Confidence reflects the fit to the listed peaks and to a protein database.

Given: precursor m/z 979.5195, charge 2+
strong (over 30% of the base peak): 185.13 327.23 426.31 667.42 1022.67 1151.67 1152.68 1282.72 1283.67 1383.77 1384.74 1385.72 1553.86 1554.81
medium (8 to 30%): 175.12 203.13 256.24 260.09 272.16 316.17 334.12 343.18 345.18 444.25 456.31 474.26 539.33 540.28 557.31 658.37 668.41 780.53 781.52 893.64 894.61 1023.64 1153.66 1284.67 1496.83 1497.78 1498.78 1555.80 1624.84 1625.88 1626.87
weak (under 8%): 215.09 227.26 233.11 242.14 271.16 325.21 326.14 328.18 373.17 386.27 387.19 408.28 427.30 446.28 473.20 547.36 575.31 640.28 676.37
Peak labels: 185.13: y_1 | 256.24: y_2 | 327.23: y_3 | 426.31: y_4 | 539.33: y_5 | 667.42: y_6 | 780.53: y_7 | 893.64: y_8 | 1022.67: y_9 | 1151.67: y_10 | 1282.72: y_11 | 1383.77: y_12 | 1496.83: y_13 | 1553.86: y_14 | 1624.84: y_15 | 203.13: b_2 | 334.12: b_3 | 575.31: b_6 | 676.37: b_7 | 408.28: y_4-H2O | 316.17: b_3-H2O | 444.25: b_5-H2O | 557.31: b_6-H2O | 658.37: b_7-H2O | 175.12: a_2 | 547.36: a_6 | 427.30: y_4 isotope | 540.28: y_5 isotope | 668.41: y_6 isotope | 781.52: y_7 isotope | 894.61: y_8 isotope | 1023.64: y_9 isotope | 1152.68: y_10 isotope | 1283.67: y_11 isotope | 1384.74: y_12 isotope | 1497.78: y_13 isotope | 1554.81: y_14 isotope
Ranked matches:
#1 TTMAGLTMEELIQLVAAR[Label:13C(6)15N(4)], probability 0.99
Chemical formula: C77[13C]6H146N18[15N]4O27S2
Theoretical neutral mass: 1957.0252 Da
Error: -0.4 ppm
Matched intensity: 79%
Bonds covered: 16 of 17
From protein: RING finger protein 214 (RNF214, Q8ND24)
Residues whose order the peaks leave open: none

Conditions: organism=Homo sapiens. Tandem mass spectra were obtained on Orbitrap Fusion. Fragment m/z values are accurate only to about 0.5.